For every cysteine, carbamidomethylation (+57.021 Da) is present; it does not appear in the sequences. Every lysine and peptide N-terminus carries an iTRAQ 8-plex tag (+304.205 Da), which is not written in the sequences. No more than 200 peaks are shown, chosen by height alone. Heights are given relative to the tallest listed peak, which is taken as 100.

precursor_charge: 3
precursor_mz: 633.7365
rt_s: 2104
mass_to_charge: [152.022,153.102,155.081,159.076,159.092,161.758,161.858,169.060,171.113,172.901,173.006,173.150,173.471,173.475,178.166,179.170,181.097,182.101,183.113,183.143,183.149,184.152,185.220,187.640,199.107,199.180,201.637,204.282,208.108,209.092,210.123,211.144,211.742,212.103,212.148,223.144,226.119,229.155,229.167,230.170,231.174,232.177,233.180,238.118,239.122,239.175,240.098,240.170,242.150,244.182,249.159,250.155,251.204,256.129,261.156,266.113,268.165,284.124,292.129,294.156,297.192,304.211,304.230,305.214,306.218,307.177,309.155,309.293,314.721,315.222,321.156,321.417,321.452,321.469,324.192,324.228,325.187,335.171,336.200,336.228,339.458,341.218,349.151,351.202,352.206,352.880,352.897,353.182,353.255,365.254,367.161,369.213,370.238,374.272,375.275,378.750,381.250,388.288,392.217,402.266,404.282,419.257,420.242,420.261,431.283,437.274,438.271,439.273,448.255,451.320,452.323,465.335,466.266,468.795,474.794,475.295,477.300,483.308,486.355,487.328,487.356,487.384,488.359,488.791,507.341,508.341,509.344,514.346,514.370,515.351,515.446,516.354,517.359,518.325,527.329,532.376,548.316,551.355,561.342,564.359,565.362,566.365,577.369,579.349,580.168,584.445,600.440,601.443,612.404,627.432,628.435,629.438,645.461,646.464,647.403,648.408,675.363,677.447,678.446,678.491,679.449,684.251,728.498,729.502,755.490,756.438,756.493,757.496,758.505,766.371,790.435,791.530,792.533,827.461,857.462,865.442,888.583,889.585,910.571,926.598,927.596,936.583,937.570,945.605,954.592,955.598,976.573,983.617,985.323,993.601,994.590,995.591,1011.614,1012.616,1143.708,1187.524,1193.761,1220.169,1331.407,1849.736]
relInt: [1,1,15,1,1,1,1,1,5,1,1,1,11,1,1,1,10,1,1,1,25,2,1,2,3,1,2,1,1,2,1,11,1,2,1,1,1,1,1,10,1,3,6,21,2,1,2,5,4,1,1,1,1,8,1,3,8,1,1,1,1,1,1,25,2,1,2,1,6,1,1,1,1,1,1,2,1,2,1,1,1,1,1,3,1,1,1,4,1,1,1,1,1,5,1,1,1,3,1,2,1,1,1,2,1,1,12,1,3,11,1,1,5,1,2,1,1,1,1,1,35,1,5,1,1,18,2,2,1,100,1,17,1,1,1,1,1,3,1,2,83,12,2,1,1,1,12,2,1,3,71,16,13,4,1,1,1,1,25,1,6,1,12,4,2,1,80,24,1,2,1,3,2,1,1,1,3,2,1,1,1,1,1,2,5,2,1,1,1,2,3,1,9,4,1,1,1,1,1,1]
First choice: PILQPTGPLLGGK
Estimated confidence: 0.99
Formula: C74[13C]14H151N21[15N]2O22; Precursor mass error: +3.3 ppm; Intensity explained: 80%; Bonds covered: 11 of 12; Taxon: Saccharomyces cerevisiae; Observed mass: 1898.188 Da
Fragment assignments: y(1)+ = 451.320, y(2)+ = 508.341, y(3)+ = 565.362, y(4)+ = 678.446, y(5)+ = 791.530, y(6)+ = 888.583, y(7)+ = 945.605, y(9)+ = 1143.708, b(1)+ = 402.266, b(2)+ = 515.351, b(3)+ = 628.435, b(4)+ = 756.493, b(6)+ = 954.592, b(7)+ = 1011.614, b(6)-H2O+ = 936.583, b(6)-NH3+ = 937.570, b(7)-H2O+ = 993.601, b(7)-NH3+ = 994.590, a(1)+ = 374.272, a(2)+ = 487.356, a(3)+ = 600.440, a(4)+ = 728.498, a(6)+ = 926.598, a(7)+ = 983.617, internal GP = 155.081, internal TG = 159.076, internal LG = 171.113, internal PT-H2O = 181.097, internal PL-CO = 183.149, internal PT = 199.107, internal PL = 211.144, internal QP = 226.119, internal PTG-H2O = 238.118, internal LQ = 242.150, internal PTG = 256.129, internal GPL = 268.165, internal PLL = 324.228, internal LLGG = 341.218, internal PTGP = 353.182, internal TGPL = 369.213, internal GPLL = 381.250, internal PLLGG = 438.271, internal PTGPL = 466.266, internal PTGPLL = 579.349, whole tag = 305.214, internal PT-H2O 13C = 182.101, internal PL-CO 13C = 184.152, internal PL 13C = 212.148, internal PTG-H2O 13C = 239.122, whole tag 13C = 306.218, a(1)+ 13C = 375.275, internal PLLGG 13C = 439.273, y(1)+ 13C = 452.323, a(2)+ 13C = 488.359, y(2)+ 13C = 509.344, b(2)+ 13C = 516.354, b(2)+ 13C2 = 517.359, y(3)+ 13C = 566.365, a(3)+ 13C = 601.443, b(3)+ 13C = 629.438, y(4)+ 13C = 679.449, a(4)+ 13C = 729.502, b(4)+ 13C = 757.496, b(4)+ 13C2 = 758.505, y(5)+ 13C = 792.533, y(6)+ 13C = 889.585, b(6)+ 13C = 955.598, b(7)-NH3+ 13C = 995.591, b(7)+ 13C = 1012.616

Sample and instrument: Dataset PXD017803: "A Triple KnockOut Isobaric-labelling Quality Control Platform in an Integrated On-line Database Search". The specimen is from Saccharomyces cerevisiae. Proteins were digested with trypsin. The method of fragmentation was HCD.